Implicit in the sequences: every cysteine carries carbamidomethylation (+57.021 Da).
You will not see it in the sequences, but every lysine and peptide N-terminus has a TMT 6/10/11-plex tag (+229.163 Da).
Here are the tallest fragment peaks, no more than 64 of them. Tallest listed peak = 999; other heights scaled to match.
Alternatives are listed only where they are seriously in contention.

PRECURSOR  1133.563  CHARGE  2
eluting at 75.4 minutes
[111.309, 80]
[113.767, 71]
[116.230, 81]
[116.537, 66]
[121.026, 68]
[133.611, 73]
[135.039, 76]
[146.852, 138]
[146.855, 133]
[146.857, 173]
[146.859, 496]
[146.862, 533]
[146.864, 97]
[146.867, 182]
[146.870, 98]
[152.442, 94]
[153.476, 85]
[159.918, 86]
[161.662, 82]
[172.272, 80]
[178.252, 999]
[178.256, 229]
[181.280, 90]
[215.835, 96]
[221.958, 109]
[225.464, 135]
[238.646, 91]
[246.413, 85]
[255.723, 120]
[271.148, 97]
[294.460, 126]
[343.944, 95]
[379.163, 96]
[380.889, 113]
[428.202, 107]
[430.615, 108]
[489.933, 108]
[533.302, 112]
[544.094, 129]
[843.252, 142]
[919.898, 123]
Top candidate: unassigned
Precursor neutral mass: 2265.111 Da

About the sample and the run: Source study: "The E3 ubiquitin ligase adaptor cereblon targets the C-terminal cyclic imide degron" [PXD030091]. Species in the dataset: Homo sapiens and Bos taurus. The study maps C-terminal cyclic imide post-translational modifications in proteins and tests whether the E3 ligase adaptor cereblon recognises them as degrons. Proteomes of tissues (red blood cells, bovine lens) and human cell lines were profiled by TMT-labelled quantitative proteomics to see how cereblon regulates these modifications globally. Recorded for this sample: strain: MM.1S; material: cultured cells; extract: tryptic peptides, high-pH reversed-phase fraction; fraction: 14. The digesting enzyme was trypsin. Run on Orbitrap Fusion Lumos, fragmented with HCD.